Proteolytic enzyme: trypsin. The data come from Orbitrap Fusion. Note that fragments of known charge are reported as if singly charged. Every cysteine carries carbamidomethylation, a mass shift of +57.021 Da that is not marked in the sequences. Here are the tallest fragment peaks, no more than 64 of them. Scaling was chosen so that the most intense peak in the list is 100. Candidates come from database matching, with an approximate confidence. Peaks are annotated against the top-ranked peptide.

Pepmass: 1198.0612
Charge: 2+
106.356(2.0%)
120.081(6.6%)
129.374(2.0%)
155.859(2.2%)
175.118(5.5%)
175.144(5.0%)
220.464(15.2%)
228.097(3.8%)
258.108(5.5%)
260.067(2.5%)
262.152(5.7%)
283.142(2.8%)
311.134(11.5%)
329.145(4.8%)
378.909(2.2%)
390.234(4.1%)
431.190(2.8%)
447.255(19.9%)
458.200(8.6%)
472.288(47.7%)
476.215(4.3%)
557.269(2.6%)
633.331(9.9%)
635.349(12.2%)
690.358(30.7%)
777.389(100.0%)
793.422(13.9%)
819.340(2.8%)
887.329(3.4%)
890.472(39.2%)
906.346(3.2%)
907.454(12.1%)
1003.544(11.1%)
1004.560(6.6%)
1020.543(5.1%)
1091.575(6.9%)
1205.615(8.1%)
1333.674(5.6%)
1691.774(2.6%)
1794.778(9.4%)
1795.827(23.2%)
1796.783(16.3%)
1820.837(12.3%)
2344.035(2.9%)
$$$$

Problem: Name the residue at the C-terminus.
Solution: Arginine (R).

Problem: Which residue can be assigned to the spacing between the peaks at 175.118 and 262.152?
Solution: Gap of 87.034 observed, consistent with residue mass 87.032 for serine (S).

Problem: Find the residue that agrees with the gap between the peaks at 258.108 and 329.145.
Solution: The gap amounts to 71.037; the matching residue is alanine (A) at residue mass 71.037.

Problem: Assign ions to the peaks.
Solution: y4 472.288 | y7 793.422 | y16 1820.837 | y5 635.349 | y8 907.454 | b4-H2O 311.134 | b5-H2O 458.200 | y11 1205.615 | y10 1091.575 | imm F 120.081 | y2 262.152 | y12 1333.674 | b3 258.108 | y1 175.118 | y9 1020.543 | b4 329.145 | b5 476.215 | b8 819.340 | y15 1691.774 | b6-H2O 557.269

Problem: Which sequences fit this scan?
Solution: EGAAFVEDNEQNALNGTYPLSR
Conf.: 99%
Alternatives: none in contention

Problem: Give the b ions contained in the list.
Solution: b3, b4, b5 and b8.

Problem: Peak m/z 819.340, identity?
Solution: The peak at m/z 819.340 belongs to b8, i.e. the first 8 residues (EGAAFVED), charge 1+.

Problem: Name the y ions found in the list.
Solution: y1, y2, y4, y5, y7, y8, y9, y10, y11, y12, y15 and y16.

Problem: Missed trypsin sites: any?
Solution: No, none.